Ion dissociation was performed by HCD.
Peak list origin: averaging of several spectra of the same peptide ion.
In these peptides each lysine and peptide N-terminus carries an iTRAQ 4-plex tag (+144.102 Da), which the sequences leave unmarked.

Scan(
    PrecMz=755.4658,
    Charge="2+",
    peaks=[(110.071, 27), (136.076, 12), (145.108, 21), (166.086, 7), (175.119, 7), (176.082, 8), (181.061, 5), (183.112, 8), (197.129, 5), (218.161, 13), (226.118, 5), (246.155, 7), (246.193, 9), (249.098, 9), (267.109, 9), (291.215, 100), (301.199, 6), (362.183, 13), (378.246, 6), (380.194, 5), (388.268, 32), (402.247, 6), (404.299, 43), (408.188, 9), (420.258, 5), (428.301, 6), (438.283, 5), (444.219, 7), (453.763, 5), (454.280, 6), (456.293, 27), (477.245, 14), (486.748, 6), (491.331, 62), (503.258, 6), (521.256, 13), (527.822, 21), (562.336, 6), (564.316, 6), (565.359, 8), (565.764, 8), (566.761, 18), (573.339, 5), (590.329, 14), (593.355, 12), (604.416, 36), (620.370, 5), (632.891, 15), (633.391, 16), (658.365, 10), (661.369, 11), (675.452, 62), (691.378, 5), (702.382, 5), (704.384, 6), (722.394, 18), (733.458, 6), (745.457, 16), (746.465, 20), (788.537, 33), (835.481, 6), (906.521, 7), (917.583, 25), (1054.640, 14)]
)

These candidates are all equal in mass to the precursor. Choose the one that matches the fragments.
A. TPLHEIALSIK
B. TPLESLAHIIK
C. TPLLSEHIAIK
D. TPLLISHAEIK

Option: A; peptide: TPLHEIALSIK.

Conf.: secure
Peaks accounted for:
  291.215 y1 +K
  404.299 y2 +I
  491.331 y3 +S
  604.416 y4 +L
  675.452 y5 +A
  788.537 y6 +I
  917.583 y7 +E
  1054.640 y8 +H
  527.822 y8²⁺
  632.891 y10²⁺ +PL
  246.155 b1 +T
  456.293 b3 +PL
  593.355 b4 +H
  722.394 b5 +E
  835.481 b6 +I
  906.521 b7 +A
  453.763 b7²⁺
  438.283 b3-H2O
  704.384 b5-H2O
  218.161 a1
  428.301 a3
  565.359 a4
  746.465 p-H2O²⁺
  249.098 internal-HE-H2O
  267.109 internal-HE
  362.183 internal-LHE-H2O
  380.194 internal-LHE
  477.245 internal-PLHE
  590.329 internal-PLHEI
  661.369 internal-PLHEIA
  110.071 imm. H
  145.108 tag ion
  633.391 y10²⁺ isotope